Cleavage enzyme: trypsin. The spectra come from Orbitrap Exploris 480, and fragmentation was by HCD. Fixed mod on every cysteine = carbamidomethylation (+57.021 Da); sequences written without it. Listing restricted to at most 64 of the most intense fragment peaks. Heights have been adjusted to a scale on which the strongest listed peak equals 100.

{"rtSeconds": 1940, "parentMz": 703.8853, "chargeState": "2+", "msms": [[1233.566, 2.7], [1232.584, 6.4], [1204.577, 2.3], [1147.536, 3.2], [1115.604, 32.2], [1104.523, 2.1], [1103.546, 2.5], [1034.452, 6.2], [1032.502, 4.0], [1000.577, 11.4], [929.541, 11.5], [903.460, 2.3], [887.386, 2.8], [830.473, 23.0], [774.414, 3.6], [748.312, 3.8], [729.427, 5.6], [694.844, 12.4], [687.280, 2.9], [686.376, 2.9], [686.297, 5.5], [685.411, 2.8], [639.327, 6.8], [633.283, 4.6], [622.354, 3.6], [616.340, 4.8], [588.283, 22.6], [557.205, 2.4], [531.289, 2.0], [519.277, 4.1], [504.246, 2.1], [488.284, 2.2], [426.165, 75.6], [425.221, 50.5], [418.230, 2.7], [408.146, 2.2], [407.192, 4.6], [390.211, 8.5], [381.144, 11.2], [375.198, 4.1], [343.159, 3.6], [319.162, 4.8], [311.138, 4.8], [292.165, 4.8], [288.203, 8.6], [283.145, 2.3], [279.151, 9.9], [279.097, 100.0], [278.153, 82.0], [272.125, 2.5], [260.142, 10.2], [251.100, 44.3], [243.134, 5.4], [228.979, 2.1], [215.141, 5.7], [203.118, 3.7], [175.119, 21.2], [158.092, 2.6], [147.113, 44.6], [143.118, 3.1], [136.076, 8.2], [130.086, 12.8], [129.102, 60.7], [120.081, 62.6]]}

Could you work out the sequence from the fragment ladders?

The 2+ precursor at m/z 703.8853 corresponds to a neutral mass of 1405.756 Da.

The y-ion series, read from the C-terminus, with a start of 19.018 (water plus a proton):
y1 175.119: +156.101 = R
y2 288.203: +113.084 = L/I
y4 488.284: +200.081 = a gap (could be A + E, in either order)
y5 616.340: +128.056 = Q
y6 729.427: +113.087 = L/I
y7 830.473: +101.046 = T
y8 929.541: +99.068 = V
y9 1000.577: +71.036 = A
y10 1115.604: +115.027 = D
What remains between the final y ion and the whole peptide (MH+)? 291.16 = a gap (could be K + Y, in either order)

In the b series, reading runs from the N-terminus and begins at a proton (1.007):
b2 292.165: +291.158 = a gap (could be K + Y, in either order)
b3 407.192: +115.027 = D

What the steps support is [291.158]DAVTLQ[200.081]LR; they leave the rest open. I and L are not distinguished.

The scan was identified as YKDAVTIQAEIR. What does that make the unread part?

Gap 291.158 -> YK (291.158)
Gap 200.081 -> AE (200.080)
Total: 1405.757 Da calculated, 1405.756 Da from the precursor.

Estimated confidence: almost certain, 99%
Marked peaks: imm Y at 136.076 | y1-NH3 at 158.092 | y1 at 175.119 | y2 at 288.203 | b2 at 292.165 | b3 at 407.192 | y4 at 488.284 | y5 at 616.340 | y11++ at 622.354 | y6 at 729.427 | y7 at 830.473 | y8 at 929.541 | y9 at 1000.577 | y10 at 1115.604